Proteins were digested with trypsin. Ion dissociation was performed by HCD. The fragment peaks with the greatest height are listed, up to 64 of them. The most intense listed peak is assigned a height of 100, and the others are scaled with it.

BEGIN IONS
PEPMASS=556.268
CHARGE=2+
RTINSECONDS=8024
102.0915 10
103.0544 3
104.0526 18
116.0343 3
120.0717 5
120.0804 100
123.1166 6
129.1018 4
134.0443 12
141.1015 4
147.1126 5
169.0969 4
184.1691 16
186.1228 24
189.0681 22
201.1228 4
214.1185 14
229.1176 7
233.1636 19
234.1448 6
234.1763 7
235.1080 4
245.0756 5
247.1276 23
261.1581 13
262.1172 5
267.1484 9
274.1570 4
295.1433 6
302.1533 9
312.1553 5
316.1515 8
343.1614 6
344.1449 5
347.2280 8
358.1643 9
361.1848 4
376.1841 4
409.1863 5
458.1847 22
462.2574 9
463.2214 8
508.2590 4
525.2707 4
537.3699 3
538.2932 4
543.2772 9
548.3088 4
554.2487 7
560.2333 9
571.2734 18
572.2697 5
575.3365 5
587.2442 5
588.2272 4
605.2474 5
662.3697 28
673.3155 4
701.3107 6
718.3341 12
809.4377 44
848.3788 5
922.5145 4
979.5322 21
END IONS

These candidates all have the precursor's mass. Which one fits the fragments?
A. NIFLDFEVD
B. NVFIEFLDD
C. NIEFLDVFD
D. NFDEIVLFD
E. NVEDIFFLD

NVEDIFFLD, candidate E.

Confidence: near certain, 99%
Labelled peaks:
- 116.0343: y1-H2O
- 120.0804: imm(F)
- 134.0443: y1
- 186.1228: a2
- 214.1185: b2
- 229.1176: y2-H2O
- 247.1276: y2
- 343.1614: b3
- 344.1449: internal-VED
- 376.1841: y3-H2O
- 458.1847: b4
- 543.2772: a5
- 554.2487: b5-NH3
- 571.2734: b5
- 701.3107: b6-NH3
- 718.3341: b6
- 848.3788: b7-NH3